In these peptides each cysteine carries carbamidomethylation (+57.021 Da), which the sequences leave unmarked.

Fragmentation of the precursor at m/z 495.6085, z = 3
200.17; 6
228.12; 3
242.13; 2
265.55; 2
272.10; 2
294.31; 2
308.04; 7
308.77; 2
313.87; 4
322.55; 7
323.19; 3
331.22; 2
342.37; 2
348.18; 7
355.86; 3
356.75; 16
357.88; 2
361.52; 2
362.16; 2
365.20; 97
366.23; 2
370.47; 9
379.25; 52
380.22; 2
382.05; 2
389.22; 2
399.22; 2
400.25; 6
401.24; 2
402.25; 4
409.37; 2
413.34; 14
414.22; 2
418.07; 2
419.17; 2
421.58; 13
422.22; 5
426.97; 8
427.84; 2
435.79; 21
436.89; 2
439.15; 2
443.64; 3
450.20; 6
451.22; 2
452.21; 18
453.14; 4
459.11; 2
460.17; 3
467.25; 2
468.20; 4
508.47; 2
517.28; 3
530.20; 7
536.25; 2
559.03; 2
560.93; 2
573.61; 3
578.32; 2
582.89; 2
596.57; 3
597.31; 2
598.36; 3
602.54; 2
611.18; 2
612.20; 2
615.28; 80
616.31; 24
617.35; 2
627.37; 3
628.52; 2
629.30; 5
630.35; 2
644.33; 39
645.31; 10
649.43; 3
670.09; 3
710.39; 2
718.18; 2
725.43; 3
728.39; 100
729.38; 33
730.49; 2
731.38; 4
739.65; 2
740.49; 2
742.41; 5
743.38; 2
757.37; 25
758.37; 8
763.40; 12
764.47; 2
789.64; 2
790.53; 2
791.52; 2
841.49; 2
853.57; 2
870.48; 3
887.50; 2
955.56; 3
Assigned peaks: 348.18 is y3-17; 365.20 is y3; 366.23 is y3 isotope; 370.47 is b7-18^2+; 379.25 is b7^2+; 402.25 is b4; 421.58 is y7^2+; 426.97 is b8-18^2+; 435.79 is b8^2+; 452.21 is y4; 453.14 is y4 isotope; 517.28 is b9^2+; 530.20 is b5; 615.28 is y5; 616.31 is y5 isotope; 644.33 is b6; 645.31 is b6 isotope; 728.39 is y6; 729.38 is y6 isotope; 757.37 is b7; 758.37 is b7 isotope; 841.49 is y7; 870.48 is b8; 955.56 is y8
Likeliest peptide: KTTAQNILYSAFK (prob. 0.99)
Chemical formula: C68H109N17O20; Precursor error: +0.1 ppm; Backbone bonds with an ion: 7 of 12; Source protein: Small ribosomal subunit protein uS7 (rpsG, Q601W7); Protein's organism: Mesomycoplasma hyopneumoniae; Residues the ladder does not order: K1-A4, A11-K13

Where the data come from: Species listed for the study: Mesomycoplasma hyopneumoniae 232 and Mycoplasma feriruminatoris. Conditions of this sample: strain: 232; material: cells; medium: Hayflick medium without glucose with 0.5% sodium pyruvate; time: 48 h growth. The enzyme used for digestion was trypsin. The spectra come from LTQ Orbitrap Velos, and fragmentation was by CID. MS2 resolution: low (0.5 m/z tolerance).